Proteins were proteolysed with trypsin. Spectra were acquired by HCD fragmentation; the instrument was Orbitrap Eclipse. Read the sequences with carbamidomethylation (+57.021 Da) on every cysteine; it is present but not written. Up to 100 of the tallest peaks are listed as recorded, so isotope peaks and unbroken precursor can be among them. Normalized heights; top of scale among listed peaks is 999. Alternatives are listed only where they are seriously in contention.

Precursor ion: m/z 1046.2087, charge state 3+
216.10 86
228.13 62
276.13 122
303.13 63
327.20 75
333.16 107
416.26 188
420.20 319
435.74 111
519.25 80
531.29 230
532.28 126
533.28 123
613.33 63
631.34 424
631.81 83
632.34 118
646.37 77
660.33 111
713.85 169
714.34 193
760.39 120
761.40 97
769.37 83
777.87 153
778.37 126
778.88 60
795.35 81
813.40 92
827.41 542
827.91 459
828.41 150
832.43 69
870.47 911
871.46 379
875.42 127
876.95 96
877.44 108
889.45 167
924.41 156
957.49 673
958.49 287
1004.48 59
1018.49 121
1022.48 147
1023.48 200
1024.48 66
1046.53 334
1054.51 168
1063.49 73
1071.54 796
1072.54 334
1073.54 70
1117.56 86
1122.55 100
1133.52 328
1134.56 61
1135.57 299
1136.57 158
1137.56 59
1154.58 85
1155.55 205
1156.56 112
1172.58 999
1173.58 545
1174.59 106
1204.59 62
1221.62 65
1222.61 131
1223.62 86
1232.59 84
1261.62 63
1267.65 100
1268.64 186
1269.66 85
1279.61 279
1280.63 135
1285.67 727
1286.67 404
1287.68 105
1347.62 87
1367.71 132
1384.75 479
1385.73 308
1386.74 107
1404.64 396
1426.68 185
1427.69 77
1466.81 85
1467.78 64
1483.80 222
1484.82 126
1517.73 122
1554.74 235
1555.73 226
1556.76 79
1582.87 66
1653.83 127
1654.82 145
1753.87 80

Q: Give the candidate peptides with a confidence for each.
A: YTGPLVEDFLSGFQVVVLTNSPLEDQLR
P(correct): 99%

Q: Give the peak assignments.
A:
216.10 int TN
228.13 int QV
276.13 int FQ
303.13 int TNS
327.20 int QVV
333.16 int GFQ
416.26 y3
435.74 y7++
531.29 y4
532.28 b5
613.33 b6-H2O
631.34 b6
660.33 y5
760.39 b7
761.40 b7 13C
870.47 y7
871.46 y7 13C
875.42 b8
957.49 y8
958.49 y8 13C
1004.48 b9-H2O
1022.48 b9
1054.51 y9-NH3
1071.54 y9
1072.54 y9 13C
1073.54 y9 13C2
1117.56 b10-H2O
1135.57 b10
1136.57 b10 13C
1137.56 b10 13C2
1154.58 y10-H2O
1155.55 y10-NH3
1156.56 y10-NH3 13C
1172.58 y10
1173.58 y10 13C
1174.59 y10 13C2
1204.59 b11-H2O
1222.61 b11
1223.62 b11 13C
1261.62 b12-H2O
1267.65 y11-H2O
1268.64 y11-NH3
1279.61 b12
1285.67 y11
1286.67 y11 13C
1287.68 y11 13C2
1367.71 y12-NH3
1384.75 y12
1426.68 b13
1427.69 b13 13C
1466.81 y13-NH3
1483.80 y13
1554.74 b14
1582.87 y14
1653.83 b15
1654.82 b15 13C

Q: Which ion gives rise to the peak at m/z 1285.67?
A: Assignment for m/z 1285.67: y11, i.e. the last 11 residues (LTNSPLEDQLR), charge 1+.

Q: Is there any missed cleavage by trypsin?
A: None present.

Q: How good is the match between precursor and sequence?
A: We calculate m/z 1046.2116, so the error is -2.7 ppm.

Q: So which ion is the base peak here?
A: The signal at m/z 1172.58 corresponds to y10, namely the last 10 residues (TNSPLEDQLR), charge 1+.